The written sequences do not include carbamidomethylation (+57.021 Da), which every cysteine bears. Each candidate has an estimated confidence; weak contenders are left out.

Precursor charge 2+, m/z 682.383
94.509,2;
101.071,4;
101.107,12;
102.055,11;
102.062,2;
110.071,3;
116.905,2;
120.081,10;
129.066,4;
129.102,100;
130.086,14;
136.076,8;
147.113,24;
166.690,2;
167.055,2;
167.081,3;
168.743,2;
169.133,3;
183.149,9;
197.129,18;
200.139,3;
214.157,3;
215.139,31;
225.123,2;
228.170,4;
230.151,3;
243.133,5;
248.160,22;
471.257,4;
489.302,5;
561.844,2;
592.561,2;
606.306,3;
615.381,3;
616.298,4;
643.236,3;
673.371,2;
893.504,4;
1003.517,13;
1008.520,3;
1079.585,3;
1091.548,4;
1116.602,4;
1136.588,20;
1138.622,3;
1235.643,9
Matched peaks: 129.10 = y_1-H2O; 147.11 = y_1; 248.16 = y_2; 1136.59 = y_12; 130.09 = y_1-NH3; 1003.52 = b_11; 101.11 = a_1; 120.08 = imm. F; 1235.64 = y_13; 489.30 = y_5; 1116.60 = b_12; 228.17 = b_2; 471.26 = b_5; 893.50 = y_9; 1079.59 = y_11; 1008.52 = y_10; 230.15 = y_2-H2O; 673.37 = p-H2O++
Potential peptides:
1. KVGAN(deam)GSLFGAITK (almost certain)
Mods: deamidation on N5
Calculated monoisotopic mass: 1362.7507 Da
Explained intensity: 64%
Cleavages seen: 9 of 13
Protein match: Large ribosomal subunit protein bL9 (rplI, P56035)
Protein's organism: Helicobacter pylori
Neutral mass: 1362.751 Da
Order taken from the database: G6-F9, G10-A11

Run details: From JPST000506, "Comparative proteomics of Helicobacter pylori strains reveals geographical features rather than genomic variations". Experimental condition: organism: Helicobacter pylori. Proteins were subjected to digestion with trypsin.